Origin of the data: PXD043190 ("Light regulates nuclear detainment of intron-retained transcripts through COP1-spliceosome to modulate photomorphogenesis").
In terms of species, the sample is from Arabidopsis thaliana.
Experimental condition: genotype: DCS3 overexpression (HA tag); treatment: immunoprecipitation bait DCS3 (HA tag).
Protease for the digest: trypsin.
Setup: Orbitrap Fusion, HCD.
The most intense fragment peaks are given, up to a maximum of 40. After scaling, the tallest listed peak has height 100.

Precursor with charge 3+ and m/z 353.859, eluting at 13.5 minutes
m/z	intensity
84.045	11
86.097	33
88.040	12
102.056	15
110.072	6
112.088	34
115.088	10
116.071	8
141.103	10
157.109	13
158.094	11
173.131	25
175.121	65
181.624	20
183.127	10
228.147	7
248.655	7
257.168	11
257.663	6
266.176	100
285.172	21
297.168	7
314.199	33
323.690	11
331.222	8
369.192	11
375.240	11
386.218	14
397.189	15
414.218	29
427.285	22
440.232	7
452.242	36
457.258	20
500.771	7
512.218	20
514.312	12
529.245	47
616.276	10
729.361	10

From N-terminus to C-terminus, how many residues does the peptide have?
Number of residues: 9.

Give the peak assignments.
175.121 (y1); 331.222 (y2); 266.176 (y4 2+); 323.690 (y5 2+); 452.242 (y8 2+); 228.147 (b2); 285.172 (b3); 414.218 (b4); 529.245 (b5); 616.276 (b6); 729.361 (b7); 157.109 (y1-H2O); 158.094 (y1-NH3); 314.199 (y2-NH3); 427.285 (y3-NH3); 514.312 (y4-NH3); 257.168 (y4-H2O 2+); 257.663 (y4-NH3 2+); 397.189 (b4-NH3); 512.218 (b5-NH3); 386.218 (a4); 84.045 (imm(E-H2O)); 86.097 (imm(L/I)); 88.040 (imm(D)); 102.056 (imm(E)); 112.088 (imm(R-NH3))

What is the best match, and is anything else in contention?
RAGEDSLRR (prob. 99%)

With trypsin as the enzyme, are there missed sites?
Missed cleavage count: 2; located after R1 and R8.